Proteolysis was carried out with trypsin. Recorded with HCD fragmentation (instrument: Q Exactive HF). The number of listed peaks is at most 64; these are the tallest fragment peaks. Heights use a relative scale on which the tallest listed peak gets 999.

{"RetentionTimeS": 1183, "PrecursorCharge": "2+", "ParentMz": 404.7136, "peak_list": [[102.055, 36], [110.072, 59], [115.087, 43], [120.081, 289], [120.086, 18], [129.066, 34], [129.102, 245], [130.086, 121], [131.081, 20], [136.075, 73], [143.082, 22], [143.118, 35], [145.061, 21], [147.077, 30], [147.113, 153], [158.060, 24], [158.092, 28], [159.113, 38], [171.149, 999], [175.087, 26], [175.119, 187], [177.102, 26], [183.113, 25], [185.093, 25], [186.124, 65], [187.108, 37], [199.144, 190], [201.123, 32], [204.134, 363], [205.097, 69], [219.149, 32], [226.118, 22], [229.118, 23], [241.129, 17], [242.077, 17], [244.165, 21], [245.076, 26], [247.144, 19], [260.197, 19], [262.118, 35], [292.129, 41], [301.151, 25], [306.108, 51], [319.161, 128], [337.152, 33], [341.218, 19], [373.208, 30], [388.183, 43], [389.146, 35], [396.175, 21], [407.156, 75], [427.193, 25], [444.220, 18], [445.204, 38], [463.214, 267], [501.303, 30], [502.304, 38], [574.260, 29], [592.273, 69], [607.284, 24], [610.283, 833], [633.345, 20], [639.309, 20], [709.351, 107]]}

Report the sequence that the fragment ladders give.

Precursor m/z = 404.7136, charge = 2+, neutral mass = 807.413 Da.

y fragments, read from the C-terminus, starting with one water and one proton (19.018):
y1 147.113: +128.095 = K
y2 204.134: +57.021 = G
y3 319.161: +115.027 = D
y5 463.214: +144.053 = a gap that may be G + S (this step gives no order)
y6 610.283: +147.069 = F
y7 709.351: +99.068 = V
Last y -> MH+ (whole peptide): 99.07 = V

Result: VVF[144.053]DGK, incomplete where a mass is shown.

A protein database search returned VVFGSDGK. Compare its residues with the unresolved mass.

The gap of 144.053 is GS, calculated 144.053.
The peptide's calculated mass is 807.413 Da.

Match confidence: high
Peak identities: 120.081 is imm. F; 129.102 is y(1)-H2O; 130.086 is y(1)-NH3; 145.061 is internal GS; 147.113 is y(1); 171.149 is a(2); 177.102 is internal FG-CO; 186.124 is y(2)-H2O; 187.108 is y(2)-NH3; 199.144 is b(2); 204.134 is y(2); 205.097 is internal FG; 219.149 is internal VF-CO; 247.144 is internal VF; 292.129 is internal FGS; 301.151 is y(3)-H2O; 319.161 is y(3); 388.183 is y(4)-H2O; 407.156 is internal FGSD; 445.204 is y(5)-H2O; 463.214 is y(5); 592.273 is y(6)-H2O; 610.283 is y(6); 709.351 is y(7)